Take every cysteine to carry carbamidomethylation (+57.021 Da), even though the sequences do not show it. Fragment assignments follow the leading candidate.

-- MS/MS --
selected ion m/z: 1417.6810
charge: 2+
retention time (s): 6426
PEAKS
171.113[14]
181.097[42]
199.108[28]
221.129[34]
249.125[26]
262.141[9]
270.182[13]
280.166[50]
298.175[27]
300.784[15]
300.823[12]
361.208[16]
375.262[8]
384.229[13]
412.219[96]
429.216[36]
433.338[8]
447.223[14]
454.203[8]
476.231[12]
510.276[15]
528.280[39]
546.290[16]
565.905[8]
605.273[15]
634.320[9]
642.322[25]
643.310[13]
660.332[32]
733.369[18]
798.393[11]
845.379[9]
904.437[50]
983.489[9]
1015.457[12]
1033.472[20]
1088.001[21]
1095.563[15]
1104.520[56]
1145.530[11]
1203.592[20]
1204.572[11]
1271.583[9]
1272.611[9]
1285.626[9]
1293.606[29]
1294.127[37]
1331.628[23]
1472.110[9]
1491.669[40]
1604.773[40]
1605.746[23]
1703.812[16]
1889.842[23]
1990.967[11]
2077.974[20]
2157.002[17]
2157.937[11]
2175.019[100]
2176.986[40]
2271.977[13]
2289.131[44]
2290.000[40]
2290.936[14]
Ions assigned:
mz,ion
171.113,internal VA
181.097,internal PT-H2O
199.108,internal PT
221.129,a2
249.125,b2
262.141,y2
280.166,internal PTV-H2O
298.175,internal PTV
361.208,y3
412.219,internal PTVN
429.216,b4-H2O
447.223,b4
476.231,y4
528.280,b5-H2O
546.290,b5
605.273,y5
642.322,b6-H2O
643.310,b6-NH3
660.332,b6
733.369,y6
904.437,y8
1015.457,y9-H2O
1033.472,y9
1088.001,y20++
1104.520,y10
1203.592,y11
1293.606,y24++
1331.628,y12
1491.669,y13
1604.773,y14
1703.812,y15
1990.967,y18
2077.974,y19
2157.002,y20-H2O
2175.019,y20
Match: TFPTVNPSTGEVICQVAEGNKEDVDK
Conf.: 99%
Modified residues: only the fixed ones; Formula: C120H192N32O45S; Calculated monoisotopic mass: 2833.3440 Da; Cleavages seen: 19 of 25; Protein: Aldehyde dehydrogenase, mitochondrial (Aldh2, P11884); Taxon: Rattus norvegicus; Order not shown by the fragments: T1-F2, P3-T4, T9-E11, G19-N20, D25-K26

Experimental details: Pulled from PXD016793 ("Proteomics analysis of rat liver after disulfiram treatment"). The sample analysed here came from Rattus norvegicus. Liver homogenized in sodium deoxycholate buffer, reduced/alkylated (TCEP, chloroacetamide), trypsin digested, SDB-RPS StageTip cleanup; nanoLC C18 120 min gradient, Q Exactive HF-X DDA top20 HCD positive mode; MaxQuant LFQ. Sample details: strain: Sprague-Dawley; material: liver; treatment: disulfiram; dose: 100 mg/kg body weight; medium: standard diet; time: 12 weeks. Protein digestion was performed with trypsin. Method used for fragmentation: HCD.